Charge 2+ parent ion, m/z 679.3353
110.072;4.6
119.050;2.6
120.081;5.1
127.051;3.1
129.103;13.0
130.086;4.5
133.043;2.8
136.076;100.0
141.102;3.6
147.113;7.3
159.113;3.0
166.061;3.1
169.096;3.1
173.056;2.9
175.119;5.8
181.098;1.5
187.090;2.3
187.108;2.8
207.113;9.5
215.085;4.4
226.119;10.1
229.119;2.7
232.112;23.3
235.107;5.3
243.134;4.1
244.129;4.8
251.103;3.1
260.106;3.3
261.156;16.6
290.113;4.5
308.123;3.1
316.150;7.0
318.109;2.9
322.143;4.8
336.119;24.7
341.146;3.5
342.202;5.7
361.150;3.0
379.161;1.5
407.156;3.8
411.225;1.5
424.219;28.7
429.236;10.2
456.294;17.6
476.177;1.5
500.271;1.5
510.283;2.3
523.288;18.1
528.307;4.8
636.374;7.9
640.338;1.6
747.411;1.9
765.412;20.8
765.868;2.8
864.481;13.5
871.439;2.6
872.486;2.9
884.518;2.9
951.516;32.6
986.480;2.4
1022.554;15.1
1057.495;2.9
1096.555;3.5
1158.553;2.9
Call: GDYASVEIVYNK
ID confidence: 99%
Modifications: none; Chemical formula: C61H92N14O21; Monoisotopic mass: 1356.6561 Da; Precursor mass error: -0.1 ppm; Share of listed intensity explained: 72%; Backbone bonds with an ion: 10 of 11; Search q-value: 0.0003; Protein: ATP synthase subunit gamma (SMACR_04615, A0A8S9A2K9); Observed mass: 1356.656 Da; Stretches of unproven order: G1-D2
Matched peaks: {"147.113": "y(1)", "261.156": "y(2)", "424.219": "y(3)", "523.288": "y(4)", "636.374": "y(5)", "765.412": "y(6)", "864.481": "y(7)", "951.516": "y(8)", "1022.554": "y(9)", "173.056": "b(2)", "336.119": "b(3)", "407.156": "b(4)", "129.103": "y(1)-H2O", "130.086": "y(1)-NH3", "244.129": "y(2)-NH3", "318.109": "b(3)-H2O", "476.177": "b(5)-H2O", "308.123": "a(3)", "379.161": "a(4)", "159.113": "internal SV-CO", "169.096": "internal SV-H2O", "187.108": "internal SV", "207.113": "internal YA-CO", "229.119": "internal VE", "235.107": "internal YA", "243.134": "internal EI", "316.150": "internal SVE", "342.202": "internal VEI", "429.236": "internal SVEI", "136.076": "immonium Y"}

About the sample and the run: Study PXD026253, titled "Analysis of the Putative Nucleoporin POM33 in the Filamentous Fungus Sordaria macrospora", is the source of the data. The specimen is from Sordaria macrospora. Recorded for this sample: material: mycelium; medium: biomalt maize medium (BMM), liquid; time: 3 days growth; extract: anti-TagRFP-T pulldown, in-gel tryptic digest. Cleaved with trypsin. Note that the instrument was Q Exactive HF. Multiply charged fragments may be listed at their singly charged m/z, since the data were charge-deconvoluted.